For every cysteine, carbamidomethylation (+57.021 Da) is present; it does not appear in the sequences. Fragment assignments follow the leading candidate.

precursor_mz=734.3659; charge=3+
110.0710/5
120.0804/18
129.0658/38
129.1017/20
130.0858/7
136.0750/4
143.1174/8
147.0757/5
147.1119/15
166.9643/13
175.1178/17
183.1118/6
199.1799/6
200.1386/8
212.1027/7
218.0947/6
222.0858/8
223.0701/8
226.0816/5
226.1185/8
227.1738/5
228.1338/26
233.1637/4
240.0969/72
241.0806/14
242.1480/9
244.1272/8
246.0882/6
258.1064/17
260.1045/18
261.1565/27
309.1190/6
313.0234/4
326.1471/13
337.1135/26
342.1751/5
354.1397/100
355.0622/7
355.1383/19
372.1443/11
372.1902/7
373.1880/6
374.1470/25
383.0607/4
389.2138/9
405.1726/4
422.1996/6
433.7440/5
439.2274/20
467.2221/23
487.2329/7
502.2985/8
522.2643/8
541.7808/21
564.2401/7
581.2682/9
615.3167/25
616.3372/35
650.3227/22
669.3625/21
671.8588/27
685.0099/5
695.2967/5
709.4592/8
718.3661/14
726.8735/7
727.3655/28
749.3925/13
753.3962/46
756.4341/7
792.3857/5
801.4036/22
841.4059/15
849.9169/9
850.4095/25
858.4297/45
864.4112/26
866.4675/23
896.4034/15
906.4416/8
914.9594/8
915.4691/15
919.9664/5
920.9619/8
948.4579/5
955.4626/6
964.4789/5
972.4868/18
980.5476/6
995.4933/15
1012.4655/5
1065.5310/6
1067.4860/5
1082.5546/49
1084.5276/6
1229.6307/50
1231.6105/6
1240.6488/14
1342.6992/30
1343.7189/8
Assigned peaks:
- 147.1119: y1 +K
- 261.1565: y2 +N
- 389.2138: y3 +Q
- 502.2985: y4 +L
- 616.3372: y5 +N
- 753.3962: y6 +H
- 866.4675: y7 +I
- 433.7440: y7(2+)
- 1082.5546: y9 +SE
- 541.7808: y9(2+)
- 1229.6307: y10 +F
- 615.3167: y10(2+)
- 1342.6992: y11 +L
- 671.8588: y11(2+)
- 801.4036: y13(2+) +MQ
- 858.4297: y14(2+) +N
- 914.9594: y15(2+) +L
- 258.1064: b2 +EQ
- 372.1443: b3 +N
- 906.4416: b15(2+)
- 129.1017: y1-H2O
- 130.0858: y1-NH3
- 244.1272: y2-NH3
- 372.1902: y3-NH3
- 1065.5310: y9-NH3
- 726.8735: y12-H2O(2+)
- 727.3655: y12-NH3(2+)
- 849.9169: y14-NH3(2+)
- 240.0969: b2-H2O
- 241.0806: b2-NH3
- 354.1397: b3-H2O
- 467.2221: b4-H2O
- 581.2682: b5-H2O
- 200.1386: int. NL-CO
- 218.0947: int. NM-CO
- 228.1338: int. NL
- 242.1480: int. QL
- 246.0882: int. NM
- 260.1045: int. MQ
- 342.1751: int. NLN
- 373.1880: int. MQL
- 374.1470: int. NMQ
- 487.2329: int. LNMQ
- 110.0710: immonium H
- 120.0804: immonium F
- 915.4691: y15(2+) M+1
ID: EQNLNMQLFSEIHNLQNK picked at isotope +1 (probable)
Modified residues: none
Intensity explained: 63%
Bonds covered: 14 of 17
Protein match: CDK5 regulatory subunit-associated protein 2 (CDK5RAP2, Q96SN8)
Protein positions: 1216-1233
Protein's organism: Homo sapiens
Measured neutral mass: 2200.076 Da (M+1 peak)

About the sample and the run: The biological material was derived from Homo sapiens. Protease used: trypsin. Fragmentation method: HCD.